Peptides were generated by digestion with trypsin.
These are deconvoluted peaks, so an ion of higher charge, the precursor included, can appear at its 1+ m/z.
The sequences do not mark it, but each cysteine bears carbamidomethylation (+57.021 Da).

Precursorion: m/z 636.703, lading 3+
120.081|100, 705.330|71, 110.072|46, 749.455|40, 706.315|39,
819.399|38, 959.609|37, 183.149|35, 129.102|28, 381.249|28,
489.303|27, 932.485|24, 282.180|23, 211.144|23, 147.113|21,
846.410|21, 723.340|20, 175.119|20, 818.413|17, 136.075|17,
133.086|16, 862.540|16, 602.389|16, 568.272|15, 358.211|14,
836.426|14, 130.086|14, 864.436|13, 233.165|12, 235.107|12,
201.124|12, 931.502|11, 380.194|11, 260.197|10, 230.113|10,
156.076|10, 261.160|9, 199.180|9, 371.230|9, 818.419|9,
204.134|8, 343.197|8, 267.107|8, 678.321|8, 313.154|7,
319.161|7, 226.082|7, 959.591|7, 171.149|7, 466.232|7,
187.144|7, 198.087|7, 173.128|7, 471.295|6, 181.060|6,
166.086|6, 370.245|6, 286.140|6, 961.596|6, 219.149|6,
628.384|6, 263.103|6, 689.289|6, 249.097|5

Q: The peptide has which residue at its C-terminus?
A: Lysine [K].

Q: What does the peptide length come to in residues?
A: It has 16 residues.

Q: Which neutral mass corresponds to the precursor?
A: Computed: 1907.087 Da. Method: (m/z − 1.00728) × 3.

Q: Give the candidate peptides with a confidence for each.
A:
* QNTIEHLLPLFLTQLK [99%]

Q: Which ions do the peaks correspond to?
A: 147.11 (y1) | 260.20 (y2) | 489.30 (y4) | 602.39 (y5) | 749.46 (y6) | 862.54 (y7) | 959.59 (y8) | 723.34 (b6) | 836.43 (b7) | 129.10 (y1-H2O) | 130.09 (y1-NH3) | 370.25 (y3-H2O) | 371.23 (y3-NH3) | 471.30 (y4-H2O) | 226.08 (b2-NH3) | 568.27 (b5-H2O) | 705.33 (b6-H2O) | 706.32 (b6-NH3) | 818.41 (b7-H2O) | 819.40 (b7-NH3) | 931.50 (b8-H2O) | 932.49 (b8-NH3) | 183.15 (int(LP-CO)) | 211.14 (int(LP)) | 230.11 (int(TQ)) | 233.17 (int(LF-CO)) | 249.10 (int(EH-H2O)) | 261.16 (int(LF)) | 267.11 (int(EH)) | 343.20 (int(LTQ)) | 358.21 (int(PLF)) | 380.19 (int(IEH)) | 110.07 (imm(H)) | 120.08 (imm(F))

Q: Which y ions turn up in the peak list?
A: y1, y2, y4, y5, y6, y7 and y8.

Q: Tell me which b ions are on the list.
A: b6 and b7.

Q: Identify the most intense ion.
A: Identity of m/z 120.081: imm(F) - the immonium ion of phenylalanine.